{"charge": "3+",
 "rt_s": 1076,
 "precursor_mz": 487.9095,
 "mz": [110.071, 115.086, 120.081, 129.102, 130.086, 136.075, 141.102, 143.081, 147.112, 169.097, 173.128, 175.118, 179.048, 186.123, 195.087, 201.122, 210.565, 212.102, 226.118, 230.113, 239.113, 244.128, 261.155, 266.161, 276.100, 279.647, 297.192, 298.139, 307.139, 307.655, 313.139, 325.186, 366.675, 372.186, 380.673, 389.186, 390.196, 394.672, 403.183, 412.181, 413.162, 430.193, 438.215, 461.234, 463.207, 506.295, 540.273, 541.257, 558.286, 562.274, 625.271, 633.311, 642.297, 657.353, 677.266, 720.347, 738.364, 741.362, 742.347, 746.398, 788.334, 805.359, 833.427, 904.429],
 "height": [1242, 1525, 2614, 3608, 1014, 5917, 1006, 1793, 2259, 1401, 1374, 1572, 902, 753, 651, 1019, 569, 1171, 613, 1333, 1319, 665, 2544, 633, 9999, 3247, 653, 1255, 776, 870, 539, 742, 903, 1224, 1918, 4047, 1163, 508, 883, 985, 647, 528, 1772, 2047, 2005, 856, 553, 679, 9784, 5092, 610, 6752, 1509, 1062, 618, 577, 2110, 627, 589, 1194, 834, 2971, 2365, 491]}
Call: KHDNFYVPAENK
Estimated probability: 99%
PTMs: none
Formula: C66H96N18O20
Calculated monoisotopic mass: 1460.7048 Da
Error: +1.3 ppm
Matched intensity: 48%
Bond coverage: 8 of 11
Measured neutral mass: 1460.707 Da
Assigned peaks: 147.112 y1; 261.155 y2; 390.196 y3; 461.234 y4; 558.286 y5; 279.647 y5²⁺; 657.353 y6; 266.161 b2; 642.297 b5; 805.359 b6; 403.183 b6²⁺; 904.429 b7; 129.102 y1-H2O; 130.086 y1-NH3; 244.128 y2-NH3; 372.186 y3-H2O; 540.273 y5-H2O; 541.257 y5-NH3; 239.113 b4-H2O²⁺; 625.271 b5-NH3; 313.139 b5-NH3²⁺; 788.334 b6-NH3; 394.672 b6-NH3²⁺; 141.102 PA-CO internal; 169.097 PA internal; 298.139 PAE internal; 412.181 PAEN internal; 110.071 imm H; 120.081 imm F; 136.075 imm Y

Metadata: The sample was sourced from Actinia fragacea. Experimental condition: material: nematocysts; extract: SDT buffer protein extract, trypsin digest. Cleaved with trypsin. Acquisition instrument: Q Exactive HF.